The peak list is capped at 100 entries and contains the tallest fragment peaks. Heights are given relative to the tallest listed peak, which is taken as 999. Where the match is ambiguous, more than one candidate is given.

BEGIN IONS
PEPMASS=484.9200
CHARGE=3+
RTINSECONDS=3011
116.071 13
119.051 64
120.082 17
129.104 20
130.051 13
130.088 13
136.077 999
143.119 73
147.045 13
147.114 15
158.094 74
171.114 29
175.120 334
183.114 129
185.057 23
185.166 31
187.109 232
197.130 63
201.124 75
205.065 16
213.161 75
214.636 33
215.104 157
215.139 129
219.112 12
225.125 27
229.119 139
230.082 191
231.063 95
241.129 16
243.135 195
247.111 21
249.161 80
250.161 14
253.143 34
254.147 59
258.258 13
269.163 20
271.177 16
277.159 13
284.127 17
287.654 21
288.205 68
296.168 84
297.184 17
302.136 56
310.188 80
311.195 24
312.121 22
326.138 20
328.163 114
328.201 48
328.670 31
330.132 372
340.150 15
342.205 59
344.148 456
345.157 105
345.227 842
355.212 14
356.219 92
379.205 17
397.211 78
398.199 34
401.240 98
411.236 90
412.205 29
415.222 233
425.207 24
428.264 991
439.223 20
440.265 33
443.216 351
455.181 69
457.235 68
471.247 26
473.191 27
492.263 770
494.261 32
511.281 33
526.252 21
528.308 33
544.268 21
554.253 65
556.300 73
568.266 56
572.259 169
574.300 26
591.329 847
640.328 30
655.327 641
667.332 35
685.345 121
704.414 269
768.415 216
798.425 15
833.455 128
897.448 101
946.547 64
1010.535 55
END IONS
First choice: IDDVLELYM[Oxidation]GIR
Probability correct: 99%
Modified residues: oxidation on M9; Formula: C64H105N15O21S; Calculated monoisotopic mass: 1451.7330 Da; Species: Homo sapiens
Peaks accounted for:
imm Y 136.077
y4-CH4SO 428.264
y5-CH4SO 591.329
y3 345.227
y4 492.263
y5 655.327
b3 344.148
int DDV 330.132
b4 443.216
y1 175.120
y6-CH4SO 704.414
a4 415.222
int DV-CO 187.109
y6 768.415
int LE 243.135
int DV 215.104
b2 229.119
int LE-CO 215.139
y7-CH4SO 833.455
b6 685.345
y7 897.448
int DD 231.063
int LEL 356.219
a2 201.124
int VL 213.161
y1-NH3 158.094
int GI-CO 143.119
b5 556.300
y2 288.205
int DVLE 457.235
y8-CH4SO 946.547
int VLE 342.205
y8 1010.535
y3-NH3 328.201
b6-H2O 667.332
a5 528.308
int VL-CO 185.166
int GI 171.114
int LE-H2O 225.125
b4-H2O 425.207
b3-H2O 326.138
y2-NH3 271.177
int M[Oxidation]G 205.065
b7 798.425

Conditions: In terms of species, the sample is from Homo sapiens. Protein digestion was performed with trypsin. Fragmentation technique: HCD.